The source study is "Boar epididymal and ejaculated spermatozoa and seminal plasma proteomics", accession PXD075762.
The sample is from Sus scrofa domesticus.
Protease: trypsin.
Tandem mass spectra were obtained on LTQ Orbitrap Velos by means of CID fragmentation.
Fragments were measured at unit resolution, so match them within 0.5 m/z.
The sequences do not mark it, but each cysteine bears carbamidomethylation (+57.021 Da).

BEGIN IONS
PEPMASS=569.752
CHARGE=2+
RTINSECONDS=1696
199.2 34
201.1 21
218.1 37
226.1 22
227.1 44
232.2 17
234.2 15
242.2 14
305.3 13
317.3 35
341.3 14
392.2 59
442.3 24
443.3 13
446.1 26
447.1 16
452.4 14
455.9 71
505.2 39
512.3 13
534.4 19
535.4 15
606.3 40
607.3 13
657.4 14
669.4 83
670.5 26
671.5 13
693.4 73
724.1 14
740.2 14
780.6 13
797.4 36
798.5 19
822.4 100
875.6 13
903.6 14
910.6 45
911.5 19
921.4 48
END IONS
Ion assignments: 232.2 (y2) | 392.2 (y3) | 505.2 (y4) | 606.3 (y5) | 693.4 (y6) | 822.4 (y7) | 921.4 (y8) | 218.1 (b2) | 317.3 (b3) | 446.1 (b4) | 452.4 (y8-H2O++) | 201.1 (b2-NH3) | 607.3 (y5 13C)
Peptide: GCVQ[Deamidated]STLCGR
Assignment confidence: very high, 99%
Competing matches: none close
PTMs: deamidation on Q4; Theoretical neutral mass: 1137.4907 Da; Matched intensity: 44%; Bonds covered: 7 of 9; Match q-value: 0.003; Order taken from the database: G1-C2, G9-R10